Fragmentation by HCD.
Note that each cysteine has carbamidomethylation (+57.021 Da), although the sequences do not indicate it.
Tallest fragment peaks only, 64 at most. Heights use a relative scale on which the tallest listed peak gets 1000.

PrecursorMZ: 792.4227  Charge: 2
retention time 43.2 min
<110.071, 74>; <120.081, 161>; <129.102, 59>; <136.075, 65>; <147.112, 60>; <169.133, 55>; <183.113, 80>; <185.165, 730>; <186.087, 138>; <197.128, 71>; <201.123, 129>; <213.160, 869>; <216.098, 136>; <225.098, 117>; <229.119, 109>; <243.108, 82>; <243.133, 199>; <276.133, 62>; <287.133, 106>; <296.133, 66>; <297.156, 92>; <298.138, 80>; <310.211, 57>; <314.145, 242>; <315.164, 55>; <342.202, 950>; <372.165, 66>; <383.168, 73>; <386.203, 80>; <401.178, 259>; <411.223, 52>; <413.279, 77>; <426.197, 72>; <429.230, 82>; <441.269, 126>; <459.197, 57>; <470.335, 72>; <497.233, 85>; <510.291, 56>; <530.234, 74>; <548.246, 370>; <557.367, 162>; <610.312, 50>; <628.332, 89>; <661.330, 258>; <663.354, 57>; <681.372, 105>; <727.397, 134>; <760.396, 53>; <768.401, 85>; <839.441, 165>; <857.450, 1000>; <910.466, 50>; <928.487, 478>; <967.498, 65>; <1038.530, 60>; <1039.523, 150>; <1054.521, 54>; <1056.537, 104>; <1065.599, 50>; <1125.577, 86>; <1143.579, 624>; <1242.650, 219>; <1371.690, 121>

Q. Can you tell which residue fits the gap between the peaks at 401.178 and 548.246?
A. It works out to 147.068, which fits phenylalanine (F) (residue mass 147.068).

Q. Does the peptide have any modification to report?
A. No, none to report.

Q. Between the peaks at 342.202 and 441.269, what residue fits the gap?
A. The spacing of 99.067 matches valine (V), whose residue mass is 99.068.

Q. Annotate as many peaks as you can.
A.
  314.145 y3 +HSA
  401.178 y4 +S
  548.246 y5 +F
  661.330 y6 +I
  760.396 y7 +V
  857.450 y8 +P
  429.230 y8^2
  928.487 y9 +A
  1056.537 y10 +Q
  1143.579 y11 +S
  1242.650 y12 +V
  1371.690 y13 +E
  213.160 b2 +VL
  342.202 b3 +E
  441.269 b4 +V
  727.397 b7 +SQA
  296.133 y3-18
  383.168 y4-18
  530.234 y5-18
  839.441 y8-18
  1038.530 y10-18
  1039.523 y10-17
  1125.577 y11-18
  510.291 b5-18
  185.165 a2
  169.133 internal PV-28
  197.128 internal PV
  201.123 internal EV-28
  216.098 internal SQ
  225.098 internal SH
  229.119 internal EV
  243.133 internal LE
  287.133 internal SQA
  297.156 internal QAP
  310.211 internal PVI
  315.164 internal VSQ
  372.165 internal FSH
  386.203 internal VSQA
  459.197 internal FSHS
  681.372 internal PVIFSH
  110.071 imm H
  120.081 imm F

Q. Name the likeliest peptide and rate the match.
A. VLEVSQAPVIFSHSA
Match confidence: 0.99

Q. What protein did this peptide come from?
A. Dipeptidase 3 (DPEP3, Q9H4B8), residues 278 to 292.

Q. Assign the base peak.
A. The identity of the m/z 857.450 peak is y8: the last 8 residues (PVIFSHSA), charge 1+.

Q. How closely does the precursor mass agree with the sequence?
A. The calculated m/z comes out at 792.4250, for an error of -2.9 ppm.

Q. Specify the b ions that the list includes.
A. b2, b3, b4 and b7.